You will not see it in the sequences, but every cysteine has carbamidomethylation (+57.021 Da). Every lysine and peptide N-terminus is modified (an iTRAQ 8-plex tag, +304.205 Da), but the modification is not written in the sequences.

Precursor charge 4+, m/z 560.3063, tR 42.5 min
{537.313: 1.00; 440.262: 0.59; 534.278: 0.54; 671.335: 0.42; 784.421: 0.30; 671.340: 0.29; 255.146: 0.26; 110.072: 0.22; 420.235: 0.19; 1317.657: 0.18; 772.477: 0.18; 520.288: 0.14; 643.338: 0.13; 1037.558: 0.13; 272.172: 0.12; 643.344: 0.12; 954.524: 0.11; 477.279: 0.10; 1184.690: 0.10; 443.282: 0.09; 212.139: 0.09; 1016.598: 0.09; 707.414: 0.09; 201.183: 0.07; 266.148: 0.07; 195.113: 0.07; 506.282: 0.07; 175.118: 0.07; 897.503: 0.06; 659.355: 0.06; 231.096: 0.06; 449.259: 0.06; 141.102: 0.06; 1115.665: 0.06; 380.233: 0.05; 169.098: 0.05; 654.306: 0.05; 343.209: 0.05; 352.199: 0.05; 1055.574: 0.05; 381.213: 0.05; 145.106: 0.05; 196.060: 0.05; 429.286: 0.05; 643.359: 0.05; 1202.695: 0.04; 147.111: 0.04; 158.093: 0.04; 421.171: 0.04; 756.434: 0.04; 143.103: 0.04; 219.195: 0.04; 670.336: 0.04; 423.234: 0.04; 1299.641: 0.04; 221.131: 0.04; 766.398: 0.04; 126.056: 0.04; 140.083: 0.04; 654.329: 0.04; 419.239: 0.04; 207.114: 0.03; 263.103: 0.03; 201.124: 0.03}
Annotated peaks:
175.118: y1
272.172: y2
343.209: y3
440.262: y4
537.313: y5
707.414: y7
420.235: b1
534.278: b2
671.340: b3
784.421: b4
897.503: b5
449.259: b5++
954.524: b6
1055.574: b7
1317.657: b9
766.398: b11++
158.093: y1-NH3
255.146: y2-NH3
423.234: y4-NH3
520.288: y5-NH3
654.306: b3-NH3
1037.558: b7-H2O
1299.641: b9-H2O
506.282: a2
643.344: a3
141.102: internal PA-CO
169.098: internal PA
195.113: internal PP
263.103: internal FD
266.148: internal PPA
421.171: internal GTFD
110.072: Imm-H
Sequences that fit:
* DNHLLGTFDLTGIPPAPR [almost certain]
Calculated mass: 2237.2111 Da; Matched intensity: 69%; Species: Mus musculus

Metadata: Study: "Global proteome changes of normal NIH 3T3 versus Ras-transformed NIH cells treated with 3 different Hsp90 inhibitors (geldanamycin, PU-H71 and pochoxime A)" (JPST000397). Organism of origin: Mus musculus. Conditions of this sample: material: cultured fibroblast cells; time: 24 h treatment; medium: DMEM with 10% fetal bovine serum; mixed in run: normal NIH-3T3 and Ras-transformed NIH-3T3 cells treated with vehicle (DMSO), geldanamycin, PU-H71 or pochoxime A. The digestion used trypsin. Spectrometer: TripleTOF 5600.